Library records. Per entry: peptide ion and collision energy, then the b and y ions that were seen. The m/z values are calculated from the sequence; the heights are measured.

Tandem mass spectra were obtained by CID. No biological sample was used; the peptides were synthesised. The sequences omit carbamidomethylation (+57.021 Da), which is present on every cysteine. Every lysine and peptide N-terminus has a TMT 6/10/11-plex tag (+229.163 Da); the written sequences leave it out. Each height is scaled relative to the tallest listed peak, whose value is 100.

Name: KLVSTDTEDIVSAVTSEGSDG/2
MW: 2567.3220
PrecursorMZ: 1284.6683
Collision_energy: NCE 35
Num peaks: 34
464.16 3 y5
551.19 7 y6
587.43 15 b1
652.24 11 y7
700.51 17 b2
751.31 7 y8
780.95 97 b10++
799.58 26 b3
822.35 4 y9
830.48 99 b11++
874.00 26 b12++
886.61 12 b4
909.38 47 y10
959.05 76 b14++
987.66 15 b5
1008.45 4 y11
1009.57 36 b15++
1053.09 6 b16++
1102.69 71 b6
1117.61 11 b17++
1121.53 3 y12
1146.12 11 b18++
1189.64 11 b19++
1203.73 8 b7
1236.56 1 y13
1247.15 100 b20++
1332.78 21 b8
1447.80 64 b9
1466.65 3 y15
1560.89 50 b10
1659.96 81 b11
1746.99 12 b12
1818.03 18 b13
1917.09 33 b14

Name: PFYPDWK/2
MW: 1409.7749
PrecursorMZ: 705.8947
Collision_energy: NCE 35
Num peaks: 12
376.28 29 y1
469.25 1 y5++
474.29 16 b2
562.36 100 y2
637.35 40 b3
677.38 49 y3
734.41 1 b4
774.43 49 y4
849.43 80 b5
937.50 13 y5
1035.51 12 b6
1084.57 4 y6

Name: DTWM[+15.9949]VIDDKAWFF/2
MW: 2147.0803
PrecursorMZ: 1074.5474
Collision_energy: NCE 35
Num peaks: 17
345.20 2 b1
446.24 1 b2
632.32 3 b3
779.36 4 b4
789.92 4 b9++
825.43 9 b10++
878.43 3 b5
918.47 15 b11++
927.53 20 y5
991.51 14 b6
1042.56 100 y6
1106.54 6 b7
1157.58 12 y7
1221.57 8 b8
1270.67 5 y8
1369.74 3 y9
1516.77 1 y10

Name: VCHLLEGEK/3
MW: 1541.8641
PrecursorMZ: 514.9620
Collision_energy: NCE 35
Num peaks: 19
313.67 37 b3++
329.24 1 b1
346.19 1 y4++
370.21 99 b4++
376.28 18 y1
402.74 5 y5++
426.75 71 b5++
459.28 7 y6++
489.27 3 b2
491.27 100 b6++
505.32 11 y2
562.34 63 y3
584.31 18 b8++
626.33 34 b3
691.38 59 y4
739.41 10 b4
804.47 28 y5
852.50 2 b5
917.55 1 y6

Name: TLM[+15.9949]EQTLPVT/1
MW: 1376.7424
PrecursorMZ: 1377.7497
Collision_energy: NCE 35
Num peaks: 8
444.30 2 b2
591.34 1 b3
720.38 4 b4
848.44 8 b5
949.49 26 b6
1062.57 100 b7
1159.62 3 b8
1258.69 34 b9

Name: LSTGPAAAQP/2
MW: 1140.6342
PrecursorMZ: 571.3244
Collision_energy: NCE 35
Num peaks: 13
244.13 12 y2
315.17 6 y3
343.25 12 b1
386.20 6 y4
430.29 6 b2
531.33 12 b3
554.29 18 y6
588.36 6 b4
685.41 6 b5
756.45 29 b6
827.48 71 b7
898.52 65 b8
1026.58 100 b9

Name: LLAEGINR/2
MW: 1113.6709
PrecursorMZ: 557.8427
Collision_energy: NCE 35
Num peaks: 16
175.12 14 y1
230.14 40 y4++
289.16 2 y2
294.66 2 y5++
343.25 45 b1
402.25 2 y3
456.34 34 b2
459.27 100 y4
527.38 40 b3
588.31 12 y5
656.42 88 b4
659.35 34 y6
713.44 36 b5
772.43 63 y7
826.52 31 b6
940.57 31 b7